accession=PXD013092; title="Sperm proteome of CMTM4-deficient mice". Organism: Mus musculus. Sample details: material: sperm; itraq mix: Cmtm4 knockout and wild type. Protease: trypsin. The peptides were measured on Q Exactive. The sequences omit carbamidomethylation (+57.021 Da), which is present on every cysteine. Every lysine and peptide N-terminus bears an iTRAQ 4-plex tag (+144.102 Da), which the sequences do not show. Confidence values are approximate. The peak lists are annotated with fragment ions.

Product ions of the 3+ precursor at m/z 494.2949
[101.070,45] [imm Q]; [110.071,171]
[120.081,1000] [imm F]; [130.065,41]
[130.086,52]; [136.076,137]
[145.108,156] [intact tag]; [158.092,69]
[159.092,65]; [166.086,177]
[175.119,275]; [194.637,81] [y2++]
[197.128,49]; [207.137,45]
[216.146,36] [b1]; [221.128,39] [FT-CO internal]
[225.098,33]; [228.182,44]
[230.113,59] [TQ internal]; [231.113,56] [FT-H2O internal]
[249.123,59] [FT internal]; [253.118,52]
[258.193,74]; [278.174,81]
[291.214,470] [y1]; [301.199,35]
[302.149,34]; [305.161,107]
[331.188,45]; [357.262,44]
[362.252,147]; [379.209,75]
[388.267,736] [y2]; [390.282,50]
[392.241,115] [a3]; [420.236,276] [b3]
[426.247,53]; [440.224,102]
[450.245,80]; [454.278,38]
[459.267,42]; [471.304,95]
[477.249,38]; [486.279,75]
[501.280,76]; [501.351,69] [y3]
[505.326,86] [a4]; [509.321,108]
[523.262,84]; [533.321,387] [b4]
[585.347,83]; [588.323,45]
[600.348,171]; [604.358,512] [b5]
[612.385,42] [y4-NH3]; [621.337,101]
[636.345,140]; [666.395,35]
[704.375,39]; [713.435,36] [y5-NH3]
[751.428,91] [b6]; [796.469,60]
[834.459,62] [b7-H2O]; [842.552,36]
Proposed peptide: AGFLAFTQLPK
Assignment confidence: 99%
Molecular formula: C66[13C]6H113N15[15N]2O16 | Monoisotopic mass: 1479.8693 Da | Precursor mass error: -4.3 ppm | Source protein: DnaJ heat shock protein family (Hsp40) member C13 (Dnajc13, D4AFX7) | Neutral mass: 1479.863 Da | Order taken from the database: G2-F3, T7-Q8